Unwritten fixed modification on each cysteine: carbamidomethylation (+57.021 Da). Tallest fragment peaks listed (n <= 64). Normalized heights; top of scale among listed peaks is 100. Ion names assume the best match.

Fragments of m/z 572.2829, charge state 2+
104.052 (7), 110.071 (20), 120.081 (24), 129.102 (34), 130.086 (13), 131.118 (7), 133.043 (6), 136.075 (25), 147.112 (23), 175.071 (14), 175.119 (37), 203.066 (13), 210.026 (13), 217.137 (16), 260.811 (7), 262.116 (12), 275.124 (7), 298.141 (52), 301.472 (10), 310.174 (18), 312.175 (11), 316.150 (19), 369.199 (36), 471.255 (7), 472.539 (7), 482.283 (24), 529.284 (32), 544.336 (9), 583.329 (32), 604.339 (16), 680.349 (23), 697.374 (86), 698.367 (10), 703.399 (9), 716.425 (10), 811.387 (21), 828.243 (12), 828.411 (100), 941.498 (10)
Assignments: 175.119 y1+ | 312.175 y2+ | 369.199 y3+ | 482.283 y4+ | 583.329 y5+ | 697.374 y6+ | 828.411 y7+ | 941.498 y8+ | 471.255 y8++ | 203.066 b2+ | 316.150 b3+ | 680.349 y6-NH3+ | 811.387 y7-NH3+ | 298.141 b3-H2O+ | 175.071 a2+ | 104.052 Imm-M | 110.071 Imm-H
Suggested sequence: DSIMNTIGHR - 99%
PTMs: none | Elemental formula: C46H78N16O16S | Calculated mass: 1142.5502 Da | Precursor mass error: +0.9 ppm | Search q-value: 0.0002 | Neutral mass: 1142.551 Da | Order taken from the database: D1-S2

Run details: Sample organism: Sus scrofa domesticus. Peptides were produced with trypsin as the protease. The instrument in this experiment was Q Exactive HF; ions were fragmented by HCD.